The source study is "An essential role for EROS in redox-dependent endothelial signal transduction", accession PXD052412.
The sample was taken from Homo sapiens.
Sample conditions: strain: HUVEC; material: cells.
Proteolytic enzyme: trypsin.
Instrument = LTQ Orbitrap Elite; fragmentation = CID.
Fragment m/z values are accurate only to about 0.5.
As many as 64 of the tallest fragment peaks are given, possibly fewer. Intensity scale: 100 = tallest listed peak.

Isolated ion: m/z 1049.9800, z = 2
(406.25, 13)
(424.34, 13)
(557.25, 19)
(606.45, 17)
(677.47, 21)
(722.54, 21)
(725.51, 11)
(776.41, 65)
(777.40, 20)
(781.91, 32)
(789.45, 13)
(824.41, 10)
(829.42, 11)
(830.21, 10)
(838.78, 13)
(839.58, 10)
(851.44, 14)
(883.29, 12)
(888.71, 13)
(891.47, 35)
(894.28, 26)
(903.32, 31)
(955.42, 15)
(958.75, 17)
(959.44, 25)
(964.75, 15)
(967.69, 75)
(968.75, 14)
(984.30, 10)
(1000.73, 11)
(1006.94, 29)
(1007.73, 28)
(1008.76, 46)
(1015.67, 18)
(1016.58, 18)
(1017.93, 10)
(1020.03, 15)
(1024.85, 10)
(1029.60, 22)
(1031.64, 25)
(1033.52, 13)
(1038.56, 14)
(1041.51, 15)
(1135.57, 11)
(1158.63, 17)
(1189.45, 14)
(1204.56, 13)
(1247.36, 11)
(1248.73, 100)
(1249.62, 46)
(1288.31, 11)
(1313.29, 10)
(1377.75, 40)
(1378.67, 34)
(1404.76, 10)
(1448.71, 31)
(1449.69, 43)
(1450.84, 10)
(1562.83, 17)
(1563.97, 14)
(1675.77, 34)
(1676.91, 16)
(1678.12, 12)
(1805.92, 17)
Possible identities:
1) KADYQAVDDEIEANLEEF (99%)
Share of listed intensity explained: 52%; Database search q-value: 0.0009; Taxon: Homo sapiens; Neutral mass: 2097.945 Da
Peaks accounted for:
| m/z | ion |
|---|---|
| 406.25 | y3-H2O |
| 424.34 | y3 |
| 606.45 | b5 |
| 677.47 | b6 |
| 722.54 | y6 |
| 776.41 | b7 |
| 777.40 | b7 13C |
| 781.91 | b14++ |
| 851.44 | y7 |
| 891.47 | b8 |
| 903.32 | b16++ |
| 964.75 | y8 |
| 967.69 | b17++ |
| 1135.57 | b10 |
| 1248.73 | b11 |
| 1249.62 | b11 13C |
| 1377.75 | b12 |
| 1378.67 | b12 13C |
| 1404.76 | y12-H2O |
| 1448.71 | b13 |
| 1562.83 | b14 |
| 1563.97 | b14 13C |
| 1675.77 | b15 |
| 1676.91 | b15 13C |